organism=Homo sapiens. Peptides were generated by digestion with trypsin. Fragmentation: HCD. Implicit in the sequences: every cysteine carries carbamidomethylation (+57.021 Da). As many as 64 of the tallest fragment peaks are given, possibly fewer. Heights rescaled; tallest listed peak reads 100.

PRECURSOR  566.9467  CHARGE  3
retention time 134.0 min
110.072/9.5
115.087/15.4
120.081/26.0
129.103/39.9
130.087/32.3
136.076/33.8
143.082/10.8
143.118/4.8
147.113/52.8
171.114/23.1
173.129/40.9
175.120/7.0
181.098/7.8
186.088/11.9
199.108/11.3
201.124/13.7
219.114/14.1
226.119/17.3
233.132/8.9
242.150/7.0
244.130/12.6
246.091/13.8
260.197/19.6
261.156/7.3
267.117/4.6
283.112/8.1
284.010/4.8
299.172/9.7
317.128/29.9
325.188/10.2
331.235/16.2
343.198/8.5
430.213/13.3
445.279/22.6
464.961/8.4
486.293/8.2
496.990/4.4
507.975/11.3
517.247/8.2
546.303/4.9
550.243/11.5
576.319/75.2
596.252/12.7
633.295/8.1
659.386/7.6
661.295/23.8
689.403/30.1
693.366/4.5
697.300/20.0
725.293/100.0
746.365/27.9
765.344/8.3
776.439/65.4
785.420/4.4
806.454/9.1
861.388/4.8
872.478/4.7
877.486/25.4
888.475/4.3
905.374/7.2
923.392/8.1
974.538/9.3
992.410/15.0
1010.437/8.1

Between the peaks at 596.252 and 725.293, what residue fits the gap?
A residue mass of 129.043, that of glutamate (E), matches the observed gap of 129.041.

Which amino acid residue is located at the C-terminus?
K, lysine.

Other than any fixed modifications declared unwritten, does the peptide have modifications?
Yes, the peptide carries oxidation on M1.

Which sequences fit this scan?
M(ox)YREEPTSIMNAIK
Match probability: 99%

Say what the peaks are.
129.103 y1-H2O, 130.087 y1-NH3, 136.076 immonium Y, 147.113 y1, 171.114 int(PT-CO), 173.129 int(SI-CO), 181.098 int(PT-H2O), 186.088 int(NA), 199.108 int(PT), 201.124 int(SI), 246.091 int(MN), 260.197 y2, 283.112 a2, 299.172 int(NAI), 317.128 int(MNA), 331.235 y3, 430.213 int(IMNA), 445.279 y4, 576.319 y5, 596.252 b4, 661.295 b5-CH4SO, 689.403 y6, 697.300 a5, 725.293 b5, 776.439 y7, 877.486 y8, 905.374 b7-H2O, 923.392 b7, 974.538 y9, 992.410 b8-H2O, 1010.437 b8

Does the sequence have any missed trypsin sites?
It contains 1, located after R3.